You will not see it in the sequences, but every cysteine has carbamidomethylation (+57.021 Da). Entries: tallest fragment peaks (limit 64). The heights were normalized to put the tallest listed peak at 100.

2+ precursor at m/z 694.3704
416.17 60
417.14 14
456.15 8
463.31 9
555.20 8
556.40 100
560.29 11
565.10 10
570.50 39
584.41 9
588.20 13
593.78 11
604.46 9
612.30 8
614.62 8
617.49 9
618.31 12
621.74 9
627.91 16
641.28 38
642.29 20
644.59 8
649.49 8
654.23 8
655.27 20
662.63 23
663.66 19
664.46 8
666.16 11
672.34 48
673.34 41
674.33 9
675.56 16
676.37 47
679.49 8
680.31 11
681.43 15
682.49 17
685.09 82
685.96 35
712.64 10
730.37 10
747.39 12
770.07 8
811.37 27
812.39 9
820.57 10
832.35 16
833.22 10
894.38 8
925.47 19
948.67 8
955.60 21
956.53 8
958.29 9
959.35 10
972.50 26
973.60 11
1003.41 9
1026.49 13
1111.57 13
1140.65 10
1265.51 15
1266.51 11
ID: FTLTNIGPQPGSR
Conf.: 99%
Monoisotopic mass: 1386.7256 Da
Error: +0.5 ppm
Explained intensity: 40%
Bond coverage: 6 of 12
Species: Ceratopteris richardii
Precursor neutral mass: 1386.726 Da
Order not fixed by the main ion series: F1-T2, I6-G7, P8-Q9, P10-R13
Interpreted peaks:
- y4, 416.17
- y6 +PQ, 641.28
- y8 +IG, 811.37
- y9 +N, 925.47
- y10 +T, 1026.49
- y11++ +L, 570.50
- b7, 747.39
- b9 +PQ, 972.50
- y7-H2O, 680.31
- b5-NH3, 560.29
- b6-H2O, 672.34
- b7-NH3, 730.37
- b4 or y9++, 463.31
- p-H2O++, 685.09
- y4 M+1, 417.14
- y6 M+1, 642.29
- y8 M+1, 812.39
- b9 M+1, 973.60

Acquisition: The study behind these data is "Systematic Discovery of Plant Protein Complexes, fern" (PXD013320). Taxonomy: Ceratopteris richardii. Conditions of this sample: run type: fraction series; material: frond extract; extract: native extract, size exclusion chromatography. The protease here was trypsin. The instrument in this experiment was Orbitrap Fusion. Fragments were measured at unit resolution, so match them within 0.5 m/z.